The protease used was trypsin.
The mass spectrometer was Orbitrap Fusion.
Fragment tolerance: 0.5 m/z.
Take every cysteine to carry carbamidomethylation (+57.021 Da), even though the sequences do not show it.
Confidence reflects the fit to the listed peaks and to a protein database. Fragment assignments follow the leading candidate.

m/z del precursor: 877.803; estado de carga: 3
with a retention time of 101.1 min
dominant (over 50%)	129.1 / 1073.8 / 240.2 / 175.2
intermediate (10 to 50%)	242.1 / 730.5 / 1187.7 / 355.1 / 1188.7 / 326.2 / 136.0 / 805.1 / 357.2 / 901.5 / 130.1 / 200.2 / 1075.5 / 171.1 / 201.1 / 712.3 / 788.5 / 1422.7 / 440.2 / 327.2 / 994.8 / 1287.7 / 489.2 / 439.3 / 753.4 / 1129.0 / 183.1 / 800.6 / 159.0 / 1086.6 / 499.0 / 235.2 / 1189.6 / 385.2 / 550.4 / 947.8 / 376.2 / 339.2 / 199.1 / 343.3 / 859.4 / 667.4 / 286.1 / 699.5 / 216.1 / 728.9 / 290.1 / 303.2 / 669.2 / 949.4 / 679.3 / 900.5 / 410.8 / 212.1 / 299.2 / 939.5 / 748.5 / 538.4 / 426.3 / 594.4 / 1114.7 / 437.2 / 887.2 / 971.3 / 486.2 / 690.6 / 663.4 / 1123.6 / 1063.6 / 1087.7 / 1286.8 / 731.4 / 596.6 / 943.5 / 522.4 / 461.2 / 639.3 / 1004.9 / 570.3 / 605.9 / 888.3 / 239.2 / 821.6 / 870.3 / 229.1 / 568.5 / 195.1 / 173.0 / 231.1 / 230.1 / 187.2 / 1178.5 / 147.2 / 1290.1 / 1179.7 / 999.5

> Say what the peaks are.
[(175.2, "y(1)"), (489.2, "y(4)"), (699.5, "y(6)"), (800.6, "y(7)"), (1075.5, "y(9)"), (538.4, "y(9)++"), (663.4, "y(11)++"), (1422.7, "y(12)"), (712.3, "y(12)++"), (805.1, "y(13)++"), (570.3, "y(14)+++"), (1073.8, "y(18)++"), (1187.7, "y(20)++"), (357.2, "b(3)"), (486.2, "b(4)"), (1129.0, "b(19)++"), (229.1, "y(2)-NH3"), (240.2, "b(2)-H2O"), (339.2, "b(3)-H2O"), (679.3, "b(6)-NH3"), (159.0, "W immonium")]

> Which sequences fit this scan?
#1 EKVEPLDLVWPHLQFTPLNEAR (firm, 99%)

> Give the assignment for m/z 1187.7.
The ion y(20)++ accounts for m/z 1187.7: the last 20 residues (VEPLDLVWPHLQFTPLNEAR), charge 2+.

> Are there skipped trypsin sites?
1 missed: after K2.